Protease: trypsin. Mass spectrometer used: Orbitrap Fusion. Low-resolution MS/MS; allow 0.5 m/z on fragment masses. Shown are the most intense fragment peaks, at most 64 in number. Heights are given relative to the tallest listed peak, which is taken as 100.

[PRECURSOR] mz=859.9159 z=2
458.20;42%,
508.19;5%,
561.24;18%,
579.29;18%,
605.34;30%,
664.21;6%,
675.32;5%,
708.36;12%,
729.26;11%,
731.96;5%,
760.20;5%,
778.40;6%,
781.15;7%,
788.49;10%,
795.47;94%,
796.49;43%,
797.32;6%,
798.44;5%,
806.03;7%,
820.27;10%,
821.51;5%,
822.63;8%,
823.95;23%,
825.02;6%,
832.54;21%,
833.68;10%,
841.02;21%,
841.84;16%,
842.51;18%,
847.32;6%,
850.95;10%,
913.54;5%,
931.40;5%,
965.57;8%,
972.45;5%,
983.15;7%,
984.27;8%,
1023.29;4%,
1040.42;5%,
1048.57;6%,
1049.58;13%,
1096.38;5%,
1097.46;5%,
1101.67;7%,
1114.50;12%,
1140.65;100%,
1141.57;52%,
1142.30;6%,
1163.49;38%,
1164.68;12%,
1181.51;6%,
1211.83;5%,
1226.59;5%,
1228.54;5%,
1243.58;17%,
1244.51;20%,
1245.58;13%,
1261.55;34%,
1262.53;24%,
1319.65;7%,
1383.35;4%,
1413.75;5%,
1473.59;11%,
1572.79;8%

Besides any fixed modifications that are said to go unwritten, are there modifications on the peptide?
Nope.

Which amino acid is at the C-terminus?
K = lysine.

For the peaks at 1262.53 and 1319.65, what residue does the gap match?
The difference is 57.12, which corresponds to glycine (G), residue mass 57.02.

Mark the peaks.
458.20 (y4), 605.34 (y5), 847.32 (y7), 1048.57 (y9), 1163.49 (y10), 1262.53 (y11), 1319.65 (y12), 1114.50 (b11), 1261.55 (b12), 1473.59 (b14), 1572.79 (b15), 708.36 (y13-H2O^2+), 984.27 (b10-NH3), 1096.38 (b11-H2O), 1097.46 (b11-NH3), 1243.58 (b12-H2O), 1244.51 (b12-NH3), 850.95 (parent-H2O^2+), 1164.68 (y10 iso1)

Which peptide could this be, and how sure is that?
VGENGVDSNELFPDVK
Assignment confidence: 0.99
Runners-up: none

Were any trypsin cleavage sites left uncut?
There are none.

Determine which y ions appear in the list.
y4, y5, y7, y9, y10, y11 and y12.

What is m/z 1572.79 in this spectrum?
At m/z 1572.79: b15, corresponding to the first 15 residues (VGENGVDSNELFPDV), charge 1+.

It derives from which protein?
NmrA-like domain-containing protein (KP509_04G042100, A0A8T2USD5), residues 340 to 355.